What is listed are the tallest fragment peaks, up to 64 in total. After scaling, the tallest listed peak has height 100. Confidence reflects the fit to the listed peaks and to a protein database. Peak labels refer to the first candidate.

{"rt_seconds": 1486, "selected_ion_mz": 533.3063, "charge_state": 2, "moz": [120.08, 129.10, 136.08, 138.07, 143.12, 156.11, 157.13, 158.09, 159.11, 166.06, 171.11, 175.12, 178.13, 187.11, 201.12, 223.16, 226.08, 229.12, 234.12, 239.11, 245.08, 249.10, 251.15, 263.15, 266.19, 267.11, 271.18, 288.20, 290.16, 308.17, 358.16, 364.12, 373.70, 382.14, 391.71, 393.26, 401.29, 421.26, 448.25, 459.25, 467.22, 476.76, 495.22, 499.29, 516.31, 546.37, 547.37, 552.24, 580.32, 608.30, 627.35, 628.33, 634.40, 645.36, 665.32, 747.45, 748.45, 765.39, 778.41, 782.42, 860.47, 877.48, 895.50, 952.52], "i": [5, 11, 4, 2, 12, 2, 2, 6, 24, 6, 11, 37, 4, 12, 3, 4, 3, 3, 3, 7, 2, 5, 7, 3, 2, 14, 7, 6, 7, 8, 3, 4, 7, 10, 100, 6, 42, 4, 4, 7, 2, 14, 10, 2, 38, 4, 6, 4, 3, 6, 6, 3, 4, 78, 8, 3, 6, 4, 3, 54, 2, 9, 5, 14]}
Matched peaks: y1 +R at 175.12 | y2 +L at 288.20 | y3 +I at 401.29 | y4 +D at 516.31 | y5 +E at 645.36 | y6 +H at 782.42 | y6^2 at 391.71 | y7 +I at 895.50 | y7^2 at 448.25 | y8 +G at 952.52 | y8^2 at 476.76 | b2 +IG at 171.11 | b4 +IH at 421.26 | b6 +ED at 665.32 | b7 +I at 778.41 | y1-NH3 at 158.09 | y2-NH3 at 271.18 | y4-NH3 at 499.29 | y5-H2O at 627.35 | y5-NH3 at 628.33 | y6-NH3 at 765.39 | y7-H2O at 877.48 | b3-H2O at 266.19 | a2 at 143.12 | a4 at 393.26 | int. DI-CO at 201.12 | int. IH-CO at 223.16 | int. DI at 229.12 | int. HE-CO at 239.11 | int. ED at 245.08 | int. HE-H2O at 249.10 | int. IH at 251.15 | int. HE at 267.11 | int. GIH at 308.17 | int. EDI at 358.16 | int. HED-H2O at 364.12 | int. HED at 382.14 | int. IHED at 495.22
Ranking:
* IGIHEDILR, probability 99%
Modified residues: none | Explained intensity: 80% | Termini: one end was not made by the enzyme | Order not fixed by the main ion series: none

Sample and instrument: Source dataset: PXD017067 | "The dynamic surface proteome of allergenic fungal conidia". Sample conditions: organism: Alternaria alternata; material: resting conidia. The peptides result from digestion with trypsin. Acquisition was done on Q Exactive.